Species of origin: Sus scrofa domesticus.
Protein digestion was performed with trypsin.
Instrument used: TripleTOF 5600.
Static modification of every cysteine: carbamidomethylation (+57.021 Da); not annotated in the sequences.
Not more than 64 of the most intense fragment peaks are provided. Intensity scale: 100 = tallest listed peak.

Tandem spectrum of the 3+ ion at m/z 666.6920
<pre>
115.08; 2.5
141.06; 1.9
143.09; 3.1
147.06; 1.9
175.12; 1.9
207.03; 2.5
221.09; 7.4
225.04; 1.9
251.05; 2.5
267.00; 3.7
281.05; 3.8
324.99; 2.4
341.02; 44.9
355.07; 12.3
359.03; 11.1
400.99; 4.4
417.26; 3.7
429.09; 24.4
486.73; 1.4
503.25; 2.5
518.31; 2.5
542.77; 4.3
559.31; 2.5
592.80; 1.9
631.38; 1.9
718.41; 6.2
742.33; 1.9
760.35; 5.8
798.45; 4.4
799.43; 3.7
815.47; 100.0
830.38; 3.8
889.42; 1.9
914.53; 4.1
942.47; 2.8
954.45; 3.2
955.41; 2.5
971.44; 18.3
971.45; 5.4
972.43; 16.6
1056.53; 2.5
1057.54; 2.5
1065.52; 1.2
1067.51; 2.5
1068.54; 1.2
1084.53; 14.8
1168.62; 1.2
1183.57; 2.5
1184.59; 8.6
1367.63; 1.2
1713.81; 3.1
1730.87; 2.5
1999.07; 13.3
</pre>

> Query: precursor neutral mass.
The neutral mass is 1997.054 Da, from (m/z − 1.00728) × 3.

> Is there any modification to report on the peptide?
No modification to report.

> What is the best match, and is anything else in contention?
AASGTKEDPNLVPSITNKR [very strong]

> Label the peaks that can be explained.
m/z 175.12: y1+
m/z 417.26: y3+
m/z 518.31: y4+
m/z 631.38: y5+
m/z 718.41: y6+
m/z 815.47: y7+
m/z 914.53: y8+
m/z 760.35: b8+
m/z 971.44: b10+
m/z 1084.53: b11+
m/z 542.77: b11++
m/z 798.45: y7-NH3+
m/z 742.33: b8-H2O+
m/z 1067.51: b11-NH3+
m/z 1056.53: a11+

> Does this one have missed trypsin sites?
Missed sites: 2, after K6 and K18.

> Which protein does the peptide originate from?
Cytochrome c oxidase subunit 5B, mitochondrial (COX5B, Q5S3G4), residues 69 to 87.